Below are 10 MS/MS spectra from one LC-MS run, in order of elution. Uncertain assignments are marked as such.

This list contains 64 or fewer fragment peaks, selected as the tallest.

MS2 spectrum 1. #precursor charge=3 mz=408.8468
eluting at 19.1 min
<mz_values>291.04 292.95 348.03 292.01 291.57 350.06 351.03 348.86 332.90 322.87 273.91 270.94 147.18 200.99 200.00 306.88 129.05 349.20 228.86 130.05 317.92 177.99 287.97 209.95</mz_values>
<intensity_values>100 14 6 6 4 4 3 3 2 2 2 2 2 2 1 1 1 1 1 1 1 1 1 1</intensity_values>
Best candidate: not identified

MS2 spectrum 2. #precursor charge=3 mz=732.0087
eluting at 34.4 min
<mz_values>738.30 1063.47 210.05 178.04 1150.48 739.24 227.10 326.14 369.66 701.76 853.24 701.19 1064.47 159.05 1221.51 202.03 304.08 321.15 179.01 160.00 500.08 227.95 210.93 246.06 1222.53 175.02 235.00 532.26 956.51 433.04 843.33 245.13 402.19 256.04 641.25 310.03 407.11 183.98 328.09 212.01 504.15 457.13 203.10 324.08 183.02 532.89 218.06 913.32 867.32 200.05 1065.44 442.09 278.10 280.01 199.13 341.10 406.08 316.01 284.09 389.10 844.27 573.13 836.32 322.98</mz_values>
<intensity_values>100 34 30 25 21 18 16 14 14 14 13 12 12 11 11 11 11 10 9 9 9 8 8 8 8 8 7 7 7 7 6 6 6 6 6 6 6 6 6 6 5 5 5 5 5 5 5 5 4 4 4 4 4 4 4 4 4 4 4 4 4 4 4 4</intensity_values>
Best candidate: SASRGGPETEASPLDPHAEER with an M+1 precursor
Certainty: 99%
Assignments: 175.02 y1, 304.08 y2, 433.04 y3, 504.15 y4, 641.25 y5, 321.15 y5++, 738.30 y6, 369.66 y6++, 853.24 y7, 1063.47 y9, 532.26 y9++, 1150.48 y10, 1221.51 y11, 159.05 b2, 246.06 b3, 402.19 b4, 202.03 b4++, 843.33 b9, 218.06 a3, 739.24 y6 iso1, 844.27 b9 iso1, 1064.47 y9 iso1, 1222.53 y11 iso1

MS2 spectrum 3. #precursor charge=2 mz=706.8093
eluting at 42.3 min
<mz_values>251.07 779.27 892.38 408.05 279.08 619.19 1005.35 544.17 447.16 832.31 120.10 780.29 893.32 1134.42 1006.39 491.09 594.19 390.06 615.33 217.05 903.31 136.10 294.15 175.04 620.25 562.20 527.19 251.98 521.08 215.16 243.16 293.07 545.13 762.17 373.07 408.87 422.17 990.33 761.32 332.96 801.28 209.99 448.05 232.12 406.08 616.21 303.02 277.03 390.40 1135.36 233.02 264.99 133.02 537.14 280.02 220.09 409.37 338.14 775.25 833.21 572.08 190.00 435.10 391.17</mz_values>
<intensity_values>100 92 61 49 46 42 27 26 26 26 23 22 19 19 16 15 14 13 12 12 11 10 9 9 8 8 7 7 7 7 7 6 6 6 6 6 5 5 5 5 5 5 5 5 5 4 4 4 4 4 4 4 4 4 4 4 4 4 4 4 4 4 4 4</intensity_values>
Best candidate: DYELLC[Carbamidomethyl]GD[Carbamidomethyl]NTR
Certainty: 50%
Assignments: 175.04 y1, 562.20 y4, 619.19 y5, 779.27 y6, 892.38 y7, 447.16 y7++, 1005.35 y8, 1134.42 y9, 279.08 b2, 408.05 b3, 521.08 b4, 373.07 y3-NH3, 544.17 y4-H2O, 762.17 y6-NH3, 251.07 a2, 390.06 b3-H2O or y3, 136.10 immonium Y, 408.87 b3 iso1, 620.25 y5 iso1, 780.29 y6 iso1, 893.32 y7 iso1, 1006.39 y8 iso1, 1135.36 y9 iso1

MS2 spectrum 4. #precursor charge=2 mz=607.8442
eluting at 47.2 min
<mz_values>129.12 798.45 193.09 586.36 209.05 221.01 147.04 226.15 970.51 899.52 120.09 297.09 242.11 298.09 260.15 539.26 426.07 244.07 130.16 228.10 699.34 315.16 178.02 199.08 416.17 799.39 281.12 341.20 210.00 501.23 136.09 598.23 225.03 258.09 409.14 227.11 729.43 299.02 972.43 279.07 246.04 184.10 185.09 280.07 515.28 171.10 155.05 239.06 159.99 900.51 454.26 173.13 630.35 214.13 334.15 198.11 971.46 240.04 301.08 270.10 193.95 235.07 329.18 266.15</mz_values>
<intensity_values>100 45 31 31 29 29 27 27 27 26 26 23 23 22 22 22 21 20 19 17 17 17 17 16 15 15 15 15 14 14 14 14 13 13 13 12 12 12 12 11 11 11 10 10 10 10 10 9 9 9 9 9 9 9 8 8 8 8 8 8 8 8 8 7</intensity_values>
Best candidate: KAIGDTLEAAPK with an M+1 precursor
Certainty: 90%
Other contenders: KIAGDTLEAAPK with an M+1 precursor, 5%
These differ by one swap of neighbours.
Assignments (top candidate): 147.04 y1, 244.07 y2, 315.16 y3, 515.28 y5, 729.43 y7, 586.36 b6, 699.34 b7, 899.52 b9, 970.51 b10, 129.12 y1-H2O, 226.15 y2-H2O, 598.23 parent-H2O++, 900.51 b9 iso1, 971.46 b10 iso1

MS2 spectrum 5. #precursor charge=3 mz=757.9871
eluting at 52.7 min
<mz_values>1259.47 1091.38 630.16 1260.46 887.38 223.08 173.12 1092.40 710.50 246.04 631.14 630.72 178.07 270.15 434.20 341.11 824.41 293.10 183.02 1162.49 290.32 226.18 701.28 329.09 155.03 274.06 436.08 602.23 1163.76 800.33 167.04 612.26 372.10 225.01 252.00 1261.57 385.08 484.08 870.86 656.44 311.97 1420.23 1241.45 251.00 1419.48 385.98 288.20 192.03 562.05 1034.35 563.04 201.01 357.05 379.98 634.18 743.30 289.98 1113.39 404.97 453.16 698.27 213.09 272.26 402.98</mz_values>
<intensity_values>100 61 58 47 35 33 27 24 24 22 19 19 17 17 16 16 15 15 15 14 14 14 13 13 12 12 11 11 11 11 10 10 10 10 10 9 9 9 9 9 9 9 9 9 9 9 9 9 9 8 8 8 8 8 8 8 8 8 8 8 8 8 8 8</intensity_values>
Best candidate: EASYEC[Carbamidomethyl]LC[Carbamidomethyl]PAGFSGLH[Carbamidomethyl]C[Carbamidomethyl]EK
Certainty: 70%
Assignments: 436.08 y3, 630.16 y4, 743.30 y5, 372.10 y5++, 800.33 y6, 887.38 y7, 1034.35 y8, 1091.38 y9, 1162.49 y10, 1259.47 y11, 630.72 y11++, 1419.48 y12, 710.50 y12++, 201.01 b2, 288.20 b3, 226.18 b4++, 612.26 y4-H2O, 701.28 y12-H2O++, 183.02 b2-H2O, 270.15 b3-H2O, 173.12 a2, 1092.40 y9 iso1, 1260.46 y11 iso1

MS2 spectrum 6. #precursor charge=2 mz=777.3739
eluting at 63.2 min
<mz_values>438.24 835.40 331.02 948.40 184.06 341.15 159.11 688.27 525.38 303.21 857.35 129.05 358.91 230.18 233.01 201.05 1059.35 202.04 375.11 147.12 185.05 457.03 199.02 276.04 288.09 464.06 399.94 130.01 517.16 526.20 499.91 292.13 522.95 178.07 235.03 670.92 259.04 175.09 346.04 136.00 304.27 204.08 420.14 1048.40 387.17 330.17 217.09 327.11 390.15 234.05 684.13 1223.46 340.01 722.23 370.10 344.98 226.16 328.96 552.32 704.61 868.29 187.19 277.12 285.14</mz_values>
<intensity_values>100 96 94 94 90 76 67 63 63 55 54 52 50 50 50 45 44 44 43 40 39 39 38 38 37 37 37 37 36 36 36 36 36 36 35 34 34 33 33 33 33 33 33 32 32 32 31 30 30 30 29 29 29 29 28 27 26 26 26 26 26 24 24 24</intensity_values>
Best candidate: [Carbamyl]-SAEFQLFYSPHGK
Certainty: 85%
Assignments: 147.12 y1, 204.08 y2, 341.15 y3, 438.24 y4, 525.38 y5, 688.27 y6, 344.98 y6++, 835.40 y7, 948.40 y8, 1223.46 y10, 331.02 b3, 704.61 b12++, 129.05 y1-H2O, 184.06 b2-H2O, 303.21 a3, 136.00 immonium Y

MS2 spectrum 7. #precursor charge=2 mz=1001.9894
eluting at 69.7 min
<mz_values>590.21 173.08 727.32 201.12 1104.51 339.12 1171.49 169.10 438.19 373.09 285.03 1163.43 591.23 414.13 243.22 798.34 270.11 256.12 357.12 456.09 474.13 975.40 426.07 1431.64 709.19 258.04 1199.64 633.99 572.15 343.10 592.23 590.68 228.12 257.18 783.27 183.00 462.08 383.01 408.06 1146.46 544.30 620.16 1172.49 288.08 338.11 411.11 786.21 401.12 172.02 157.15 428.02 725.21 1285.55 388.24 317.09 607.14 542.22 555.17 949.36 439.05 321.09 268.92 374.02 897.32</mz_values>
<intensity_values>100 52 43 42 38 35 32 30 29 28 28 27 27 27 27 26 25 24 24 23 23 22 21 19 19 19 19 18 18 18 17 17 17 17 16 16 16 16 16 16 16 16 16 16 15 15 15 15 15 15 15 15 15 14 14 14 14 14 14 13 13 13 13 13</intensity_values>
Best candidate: [Carbamyl]-GAIEWEGIESGSVEQAVAK
Certainty: 90%
Assignments: 317.09 y3, 388.24 y4, 975.40 y10, 1104.51 y11, 172.02 b2, 285.03 b3, 414.13 b4, 786.21 b7, 201.12 y2-NH3, 727.32 y7-NH3, 1199.64 y12-H2O, 572.15 a5

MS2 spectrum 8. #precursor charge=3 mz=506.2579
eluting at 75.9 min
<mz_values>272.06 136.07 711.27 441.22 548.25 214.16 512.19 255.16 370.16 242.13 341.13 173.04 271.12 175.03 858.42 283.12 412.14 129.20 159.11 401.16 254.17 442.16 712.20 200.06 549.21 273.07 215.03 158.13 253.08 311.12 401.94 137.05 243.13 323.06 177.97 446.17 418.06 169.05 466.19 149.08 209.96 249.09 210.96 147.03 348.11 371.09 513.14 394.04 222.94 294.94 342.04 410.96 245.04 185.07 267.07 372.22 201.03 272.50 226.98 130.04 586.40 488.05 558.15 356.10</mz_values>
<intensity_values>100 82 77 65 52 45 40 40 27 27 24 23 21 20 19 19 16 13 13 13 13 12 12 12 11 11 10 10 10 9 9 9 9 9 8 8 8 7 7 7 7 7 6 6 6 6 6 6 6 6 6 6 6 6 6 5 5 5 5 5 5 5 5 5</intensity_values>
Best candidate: [Carbamidomethyl]-AIQAAFFYFEPR
Certainty: 90%
Assignments: 175.03 y1, 272.06 y2, 401.16 y3, 548.25 y4, 711.27 y5, 356.10 y5++, 858.42 y6, 242.13 b2, 370.16 b3, 441.22 b4, 512.19 b5, 158.13 y1-NH3, 254.17 y2-H2O, 214.16 a2, 136.07 immonium Y, 371.09 b3 iso1, 442.16 b4 iso1, 513.14 b5 iso1, 549.21 y4 iso1, 712.20 y5 iso1

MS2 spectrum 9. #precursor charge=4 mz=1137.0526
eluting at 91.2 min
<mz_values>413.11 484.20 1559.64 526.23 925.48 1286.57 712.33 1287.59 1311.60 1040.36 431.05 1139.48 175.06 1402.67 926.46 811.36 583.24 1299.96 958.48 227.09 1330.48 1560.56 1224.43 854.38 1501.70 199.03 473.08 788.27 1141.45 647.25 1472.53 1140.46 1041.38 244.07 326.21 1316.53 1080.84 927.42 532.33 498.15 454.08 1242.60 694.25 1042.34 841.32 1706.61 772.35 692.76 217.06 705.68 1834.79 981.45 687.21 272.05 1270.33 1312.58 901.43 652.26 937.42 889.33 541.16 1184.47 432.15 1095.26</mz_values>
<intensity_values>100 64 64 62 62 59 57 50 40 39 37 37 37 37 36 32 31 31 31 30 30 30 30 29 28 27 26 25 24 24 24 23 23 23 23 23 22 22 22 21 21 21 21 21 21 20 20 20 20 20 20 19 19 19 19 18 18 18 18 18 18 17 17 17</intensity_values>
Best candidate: DTLTISGKPEVTC[Carbamidomethyl]VVVDVGQD[Carbamidomethyl]DPEVQFSWFVDNVEVHTAR
Certainty: 25%
Other contenders: DTLTISGKPEVTC[Carbamidomethyl]VVVDVGQDD[Carbamidomethyl]PEVQFSWFVDNVEVHTAR, 25%; DTLTISGKPEVTC[Carbamidomethyl]VVVDVGQDDPE[Carbamidomethyl]VQFSWFVDNVEVHTAR, 10%; DTLTISGKPEVTC[Carbamidomethyl]VVVD[Carbamidomethyl]VGQDDPEVQFSWFVDNVEVHTAR, 5%
The fragments leave the site open.
Assignments (top candidate): 175.06 y1, 484.20 y4, 583.24 y5, 712.33 y6, 811.36 y7, 925.48 y8, 1040.36 y9, 1139.48 y10, 1286.57 y11, 1472.53 y12, 1559.64 y13, 1706.61 y14, 854.38 y14++, 1834.79 y15, 1316.53 y22++, 217.06 b2, 431.05 b4, 1141.45 b11, 1242.60 b12, 1402.67 b13, 1501.70 b14, 694.25 y6-H2O, 199.03 b2-H2O, 413.11 b4-H2O, 526.23 b5-H2O, 1184.47 b22-H2O++, 1224.43 y20++ or b12-H2O, 926.46 y8 iso1, 1041.38 y9 iso1, 1140.46 y10 iso1, 1287.59 y11 iso1, 1560.56 y13 iso1

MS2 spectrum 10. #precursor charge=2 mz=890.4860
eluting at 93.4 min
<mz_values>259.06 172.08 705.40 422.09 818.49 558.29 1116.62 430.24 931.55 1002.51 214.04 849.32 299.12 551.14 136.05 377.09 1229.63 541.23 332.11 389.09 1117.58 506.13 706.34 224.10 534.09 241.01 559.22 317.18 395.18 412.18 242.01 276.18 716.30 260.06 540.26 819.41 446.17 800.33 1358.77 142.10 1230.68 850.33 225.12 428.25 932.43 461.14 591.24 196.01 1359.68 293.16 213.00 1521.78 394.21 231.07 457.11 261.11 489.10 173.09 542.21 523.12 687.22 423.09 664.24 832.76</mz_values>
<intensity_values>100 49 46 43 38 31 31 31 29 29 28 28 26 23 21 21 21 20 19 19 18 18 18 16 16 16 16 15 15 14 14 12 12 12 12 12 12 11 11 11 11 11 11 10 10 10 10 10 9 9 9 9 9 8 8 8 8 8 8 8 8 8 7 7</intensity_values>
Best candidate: [Carbamidomethyl]-SNYELNAILFQLGIK
Certainty: 75%
Assignments: 317.18 y3, 430.24 y4, 558.29 y5, 705.40 y6, 818.49 y7, 931.55 y8, 1002.51 y9, 1116.62 y10, 1229.63 y11, 1358.77 y12, 1521.78 y13, 259.06 b2, 422.09 b3, 551.14 b4, 664.24 b5, 849.32 b7, 299.12 y3-H2O, 412.18 y4-H2O, 540.26 y5-H2O, 541.23 y5-NH3, 687.22 y6-H2O, 241.01 b2-H2O, 534.09 b4-NH3, 231.07 a2, 394.21 a3, 523.12 a4, 136.05 immonium Y, 423.09 b3 iso1, 542.21 y5-NH3 iso1, 706.34 y6 iso1, 819.41 y7 iso1, 850.33 b7 iso1, 932.43 y8 iso1, 1117.58 y10 iso1, 1230.68 y11 iso1, 1359.68 y12 iso1

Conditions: enzyme=trypsin. The fragments were produced by HCD. Fragment masses are of low resolution, good to about 0.5 m/z.